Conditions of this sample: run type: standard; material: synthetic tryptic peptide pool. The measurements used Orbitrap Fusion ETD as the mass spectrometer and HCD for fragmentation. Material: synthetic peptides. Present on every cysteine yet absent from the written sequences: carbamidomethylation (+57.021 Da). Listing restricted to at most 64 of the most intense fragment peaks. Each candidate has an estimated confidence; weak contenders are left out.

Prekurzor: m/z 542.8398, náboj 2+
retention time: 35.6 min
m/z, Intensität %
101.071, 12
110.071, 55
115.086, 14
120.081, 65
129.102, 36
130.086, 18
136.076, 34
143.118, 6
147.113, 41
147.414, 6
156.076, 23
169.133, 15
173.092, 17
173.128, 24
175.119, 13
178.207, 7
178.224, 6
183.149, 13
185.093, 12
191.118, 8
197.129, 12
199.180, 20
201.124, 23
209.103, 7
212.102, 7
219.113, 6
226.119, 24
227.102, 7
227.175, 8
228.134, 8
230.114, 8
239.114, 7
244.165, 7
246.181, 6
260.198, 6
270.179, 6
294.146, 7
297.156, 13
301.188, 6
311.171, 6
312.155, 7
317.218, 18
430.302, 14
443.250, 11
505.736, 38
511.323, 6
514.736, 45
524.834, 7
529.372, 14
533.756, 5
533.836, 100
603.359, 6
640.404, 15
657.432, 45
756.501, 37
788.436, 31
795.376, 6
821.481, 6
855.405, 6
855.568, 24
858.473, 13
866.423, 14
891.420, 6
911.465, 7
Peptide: QTVVQVLAVK - 99%
Mods: none | Chemical formula: C49H89N13O14 | Precursor error: -0.1 ppm | Cleavages seen: 8 of 9 | Stretches of unproven order: Q1-T2
Assignments: a1 = 101.071 | y1-H2O = 129.102 | y1-NH3 = 130.086 | y1 = 147.113 | b2-H2O = 212.102 | b2 = 230.114 | y2 = 246.181 | a3 = 301.188 | b3-H2O = 311.171 | b3-NH3 = 312.155 | y3 = 317.218 | y4 = 430.302 | y5 = 529.372 | p-H2O²⁺ = 533.836 | y6-NH3 = 640.404 | y6 = 657.432 | y7 = 756.501 | b8-H2O = 821.481 | y8 = 855.568